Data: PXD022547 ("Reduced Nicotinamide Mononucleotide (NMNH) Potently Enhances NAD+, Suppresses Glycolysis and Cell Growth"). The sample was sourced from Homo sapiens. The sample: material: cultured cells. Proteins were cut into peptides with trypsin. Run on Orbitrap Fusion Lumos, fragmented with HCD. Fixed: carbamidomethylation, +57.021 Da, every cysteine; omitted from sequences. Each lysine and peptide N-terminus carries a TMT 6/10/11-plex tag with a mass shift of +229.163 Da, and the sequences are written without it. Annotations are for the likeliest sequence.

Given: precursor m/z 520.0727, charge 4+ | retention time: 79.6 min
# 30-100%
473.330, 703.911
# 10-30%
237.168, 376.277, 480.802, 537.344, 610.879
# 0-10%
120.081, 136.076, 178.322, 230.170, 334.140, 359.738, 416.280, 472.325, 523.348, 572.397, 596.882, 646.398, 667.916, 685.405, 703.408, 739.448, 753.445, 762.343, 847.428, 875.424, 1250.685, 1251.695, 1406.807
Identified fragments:
- imm(F), 120.08
- intact tag, 230.17
- y2++, 237.17
- int(FAD), 334.14
- b2++, 359.74
- y1, 376.28
- b3++, 416.28
- y2, 473.33
- b4++, 480.80
- b5++, 537.34
- y3, 572.40
- b6++, 610.88
- b7++, 646.40
- b8++, 703.91
- b9++, 753.45
- b8, 1406.81
First choice: MKIELFADVVPK
Probability correct: 99%
Other candidates: none
Modifications: only the fixed ones | Molecular formula: C89[13C]12H168N17[15N]3O23S | Monoisotopic mass: 2076.2626 Da | Precursor mass error: -0.4 ppm | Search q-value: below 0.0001 | From protein: Peptidyl-prolyl cis-trans isomerase H (PPIH, O43447) | Precursor neutral mass: 2076.262 Da | Residues whose order the peaks leave open: M1-K2